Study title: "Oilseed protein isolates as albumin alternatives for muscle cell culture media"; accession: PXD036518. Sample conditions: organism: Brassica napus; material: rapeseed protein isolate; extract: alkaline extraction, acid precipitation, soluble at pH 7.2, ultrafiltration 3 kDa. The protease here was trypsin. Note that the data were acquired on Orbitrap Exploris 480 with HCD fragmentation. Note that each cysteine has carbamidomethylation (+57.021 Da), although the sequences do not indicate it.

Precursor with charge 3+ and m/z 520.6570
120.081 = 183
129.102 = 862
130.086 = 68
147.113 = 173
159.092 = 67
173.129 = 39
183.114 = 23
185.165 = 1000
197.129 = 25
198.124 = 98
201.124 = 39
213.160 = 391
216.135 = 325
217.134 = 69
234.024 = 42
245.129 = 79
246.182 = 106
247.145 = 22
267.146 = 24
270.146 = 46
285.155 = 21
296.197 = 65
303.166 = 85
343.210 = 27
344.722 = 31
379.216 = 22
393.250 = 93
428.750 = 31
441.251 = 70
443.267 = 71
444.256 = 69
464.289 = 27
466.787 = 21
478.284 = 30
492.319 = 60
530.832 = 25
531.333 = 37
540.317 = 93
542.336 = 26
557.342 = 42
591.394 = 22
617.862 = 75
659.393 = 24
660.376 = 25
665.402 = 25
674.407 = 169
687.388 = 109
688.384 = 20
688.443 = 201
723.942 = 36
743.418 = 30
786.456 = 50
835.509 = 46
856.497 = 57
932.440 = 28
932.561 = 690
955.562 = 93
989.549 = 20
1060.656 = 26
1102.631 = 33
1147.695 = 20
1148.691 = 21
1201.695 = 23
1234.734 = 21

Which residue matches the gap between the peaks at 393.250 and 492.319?
The interval measures 99.069 and matches valine (V), residue mass 99.068.

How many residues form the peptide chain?
It contains 14 residues.

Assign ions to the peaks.
120.08 imm(F), 129.10 y1-H2O, 130.09 y1-NH3, 147.11 y1, 173.13 LS-CO internal, 183.11 LS-H2O internal, 185.17 a2, 197.13 y3(2+), 198.12 SK-H2O internal, 201.12 LS internal, 213.16 b2, 216.14 SK internal, 217.13 PF-CO internal, 245.13 PF internal, 246.18 y2, 247.15 VF internal, 285.16 SSK-H2O internal, 296.20 y5(2+), 303.17 SSK internal, 344.72 y6(2+), 393.25 y3, 441.25 PFPV internal, 443.27 FPVV internal, 466.79 y8(2+), 492.32 y4, 530.83 y9(2+), 540.32 PFPVV internal, 542.34 PVVFV internal, 617.86 y11(2+), 665.40 y12-H2O(2+), 674.41 y12(2+), 687.39 PFPVVF internal, 688.44 y6, 723.94 y13(2+), 835.51 y7, 932.56 y8, 1060.66 y9, 1147.70 y10, 1148.69 y10 M+1

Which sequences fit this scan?
LVLSSKPFPVVFVK [high]

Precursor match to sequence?
The deviation from the calculated m/z of 520.6568 is +0.3 ppm.

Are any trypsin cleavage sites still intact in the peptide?
No.

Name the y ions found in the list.
y1, y2, y3, y4, y5, y6, y7, y8, y9, y10, y11, y12 and y13.